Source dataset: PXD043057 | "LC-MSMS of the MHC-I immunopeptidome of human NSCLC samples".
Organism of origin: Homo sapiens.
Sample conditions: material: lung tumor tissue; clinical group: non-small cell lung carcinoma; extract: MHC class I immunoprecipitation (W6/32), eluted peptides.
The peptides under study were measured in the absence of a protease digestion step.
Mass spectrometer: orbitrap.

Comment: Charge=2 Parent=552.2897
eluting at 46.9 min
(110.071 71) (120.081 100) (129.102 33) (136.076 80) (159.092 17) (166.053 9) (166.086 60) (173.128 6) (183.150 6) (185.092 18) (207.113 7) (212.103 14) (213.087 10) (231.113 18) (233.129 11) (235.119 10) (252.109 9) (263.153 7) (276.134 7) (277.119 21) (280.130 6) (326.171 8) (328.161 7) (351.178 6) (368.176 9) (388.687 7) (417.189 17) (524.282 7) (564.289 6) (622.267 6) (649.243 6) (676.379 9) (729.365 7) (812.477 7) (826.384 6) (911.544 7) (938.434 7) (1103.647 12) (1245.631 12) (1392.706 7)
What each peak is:
166.09 y1
213.09 b2
326.17 b3
277.12 y2-H2O
185.09 a2
120.08 imm(F)
Peptide matches:
  DPLLKNQEF (0.90)
Theoretical neutral mass: 1102.5659 Da; Precursor error: -0.9 ppm; Share of listed intensity explained: 32%; Cleavages seen: 3 of 8; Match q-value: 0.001; Protein match: Transmembrane glycoprotein NMB (GPNMB, Q14956); Residues: 560-568; Residues whose order the peaks leave open: D1-P2, L4-E8